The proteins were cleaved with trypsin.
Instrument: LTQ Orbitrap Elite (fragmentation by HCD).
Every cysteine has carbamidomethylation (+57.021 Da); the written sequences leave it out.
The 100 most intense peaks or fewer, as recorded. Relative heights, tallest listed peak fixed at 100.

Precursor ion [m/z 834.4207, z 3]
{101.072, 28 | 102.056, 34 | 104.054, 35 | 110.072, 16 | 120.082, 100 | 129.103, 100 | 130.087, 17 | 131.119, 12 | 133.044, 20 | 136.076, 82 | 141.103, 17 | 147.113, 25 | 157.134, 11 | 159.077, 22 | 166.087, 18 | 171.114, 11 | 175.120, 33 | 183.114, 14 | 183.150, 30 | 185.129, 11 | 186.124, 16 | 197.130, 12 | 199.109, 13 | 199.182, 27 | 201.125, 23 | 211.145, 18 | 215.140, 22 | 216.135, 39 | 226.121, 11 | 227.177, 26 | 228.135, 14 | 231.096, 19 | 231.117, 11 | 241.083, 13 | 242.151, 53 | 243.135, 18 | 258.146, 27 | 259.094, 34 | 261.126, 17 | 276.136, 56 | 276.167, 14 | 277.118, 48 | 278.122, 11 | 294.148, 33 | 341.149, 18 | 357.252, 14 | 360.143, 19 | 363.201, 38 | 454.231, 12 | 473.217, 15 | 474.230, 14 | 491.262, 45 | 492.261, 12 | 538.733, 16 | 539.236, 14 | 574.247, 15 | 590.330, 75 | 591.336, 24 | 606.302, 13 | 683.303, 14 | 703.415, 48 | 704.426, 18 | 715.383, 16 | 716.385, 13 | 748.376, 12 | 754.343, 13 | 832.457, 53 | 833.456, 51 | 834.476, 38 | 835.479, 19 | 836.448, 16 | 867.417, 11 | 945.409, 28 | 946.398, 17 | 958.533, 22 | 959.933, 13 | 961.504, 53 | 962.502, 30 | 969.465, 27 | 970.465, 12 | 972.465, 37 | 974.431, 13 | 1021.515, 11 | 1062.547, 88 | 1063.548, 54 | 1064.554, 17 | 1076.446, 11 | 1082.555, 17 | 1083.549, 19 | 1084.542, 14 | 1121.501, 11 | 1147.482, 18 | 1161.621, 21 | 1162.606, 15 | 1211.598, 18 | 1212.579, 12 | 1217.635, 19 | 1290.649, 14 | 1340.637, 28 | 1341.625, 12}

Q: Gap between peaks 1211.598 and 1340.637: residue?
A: It works out to 129.039, which fits glutamate (E) (residue mass 129.043).

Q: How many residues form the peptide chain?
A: Its length is 22 residues.

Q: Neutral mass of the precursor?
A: With 1.00728 as the proton mass, (m/z − 1.00728) × 3 = 2500.240 Da.

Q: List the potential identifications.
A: SKPLNENDALEEVTEEIVQSTR - 0.99

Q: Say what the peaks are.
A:
175.120	y1
276.167	y2
363.201	y3
491.262	y4
590.330	y5
703.415	y6
832.457	y7
961.504	y8
1062.547	y9
1161.621	y10
1290.649	y11
216.135	b2
969.465	b9
1082.555	b10
1211.598	b11
606.302	b11^2
1340.637	b12
474.230	y4-NH3
972.465	y17-H2O^2
199.109	b2-NH3
360.143	internal TEE
454.231	internal PLNE
683.303	internal PLNEND
101.072	Imm-Q
102.056	Imm-E
492.261	y4 13C
591.336	y5 13C
833.456	y7 13C
962.502	y8 13C
970.465	b9 13C
1063.548	y9 13C
1064.554	y9 13C2
1083.549	b10 13C

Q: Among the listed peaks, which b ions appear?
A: b2, b9, b10, b11 and b12.

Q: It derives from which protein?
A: Mitochondrial fusion and transport protein UGO1 (CAALFM_C504170WA, A0A1D8PNW6), residues 348 to 369.

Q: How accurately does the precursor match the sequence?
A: Error in ppm: +4.4 (calculated m/z 834.4170).